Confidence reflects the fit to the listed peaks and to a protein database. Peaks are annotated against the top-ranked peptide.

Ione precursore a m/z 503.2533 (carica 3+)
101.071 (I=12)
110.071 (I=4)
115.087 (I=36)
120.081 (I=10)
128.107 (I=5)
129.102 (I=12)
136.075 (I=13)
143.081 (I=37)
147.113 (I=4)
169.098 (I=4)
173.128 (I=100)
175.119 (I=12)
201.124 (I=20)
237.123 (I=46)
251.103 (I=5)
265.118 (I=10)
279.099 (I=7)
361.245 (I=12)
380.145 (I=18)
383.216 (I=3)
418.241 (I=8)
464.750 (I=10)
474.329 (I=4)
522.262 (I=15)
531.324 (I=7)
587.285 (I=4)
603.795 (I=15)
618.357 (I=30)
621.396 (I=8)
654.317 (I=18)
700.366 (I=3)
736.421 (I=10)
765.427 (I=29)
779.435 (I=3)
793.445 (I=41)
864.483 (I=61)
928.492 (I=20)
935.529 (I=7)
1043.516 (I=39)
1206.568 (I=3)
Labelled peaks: 175.12 y1; 418.24 y3; 531.32 y4; 618.36 y5; 765.43 y6; 383.22 y6²⁺; 928.49 y7; 464.75 y7²⁺; 1043.52 y8; 522.26 y8²⁺; 603.80 y9²⁺; 654.32 y10²⁺; 201.12 b2; 173.13 a2; 237.12 internal TY-CO; 251.10 internal YD-CO; 265.12 internal TY; 279.10 internal YD; 380.15 internal TYD; 120.08 imm F; 136.08 imm Y
Possible peptides:
1) TVTYDYFSIKDR - 99%
Modifications: none; Calculated monoisotopic mass: 1506.7355 Da; Mass error: +1.7 ppm; Matched intensity: 62%; Bonds covered: 9 of 11; Protein: Polysaccharide export protein (Amuc_1414, B2UKW4); Protein positions: 163-174; Protein's organism: Akkermansia muciniphila
Likely co-fragmented peptide: AAAGDFITLK [z=2] - 143.08 b2; 147.11 y1; 361.25 y3; 474.33 y4; 621.40 y5; 736.42 y6; 793.45 y7; 864.48 y8

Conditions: The sample under study is from Akkermansia muciniphila ATCC BAA-835. Sample details: strain: MucT (ATCC BAA-835); material: cells; medium: basal medium; treatment: vehicle control; time: 12 h. Cleavage enzyme: trypsin. The measurements used Orbitrap Exploris 480 as the mass spectrometer and HCD for fragmentation.